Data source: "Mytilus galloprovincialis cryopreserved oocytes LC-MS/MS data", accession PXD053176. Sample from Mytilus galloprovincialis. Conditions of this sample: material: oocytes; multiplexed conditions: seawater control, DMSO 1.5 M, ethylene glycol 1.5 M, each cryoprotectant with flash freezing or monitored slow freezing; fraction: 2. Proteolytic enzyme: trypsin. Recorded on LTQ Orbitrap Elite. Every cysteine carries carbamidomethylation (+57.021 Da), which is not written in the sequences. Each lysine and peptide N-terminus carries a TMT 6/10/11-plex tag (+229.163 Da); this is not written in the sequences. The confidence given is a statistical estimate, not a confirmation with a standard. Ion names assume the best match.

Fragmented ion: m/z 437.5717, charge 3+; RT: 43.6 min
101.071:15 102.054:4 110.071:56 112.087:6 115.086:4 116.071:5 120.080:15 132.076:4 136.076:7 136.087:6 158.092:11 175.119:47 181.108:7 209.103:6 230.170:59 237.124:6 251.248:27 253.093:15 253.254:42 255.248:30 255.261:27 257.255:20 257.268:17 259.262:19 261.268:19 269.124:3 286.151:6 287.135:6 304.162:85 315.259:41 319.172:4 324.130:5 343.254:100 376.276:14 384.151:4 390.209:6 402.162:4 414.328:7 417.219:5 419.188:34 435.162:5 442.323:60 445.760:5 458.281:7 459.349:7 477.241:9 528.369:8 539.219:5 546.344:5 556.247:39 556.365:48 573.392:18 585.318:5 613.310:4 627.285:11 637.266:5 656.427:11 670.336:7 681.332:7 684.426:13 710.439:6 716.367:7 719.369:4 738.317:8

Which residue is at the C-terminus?
The residue is arginine (R).

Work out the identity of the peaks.
343.25 (b1); 304.16 (y2); 442.32 (b2); 230.17 (whole tag); 110.07 (Imm-H); 556.37 (b3); 175.12 (y1); 315.26 (a1); 556.25 (y4); 419.19 (y3); 253.09 (internal-HD); 101.07 (Imm-Q); 684.43 (b4); 158.09 (y1-17); 656.43 (a4); 627.29 (y5); 738.32 (y6-17); 528.37 (a3); 414.33 (a2); 181.11 (internal-AH-28); 112.09 (Imm-R-17); 286.15 (y2-18); 287.14 (y2-17); 209.10 (internal-AH); 539.22 (y4-17); 324.13 (internal-AHD); 102.05 (Imm-E); 402.16 (y3-17)

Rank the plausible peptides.
IVNQAHDER 99%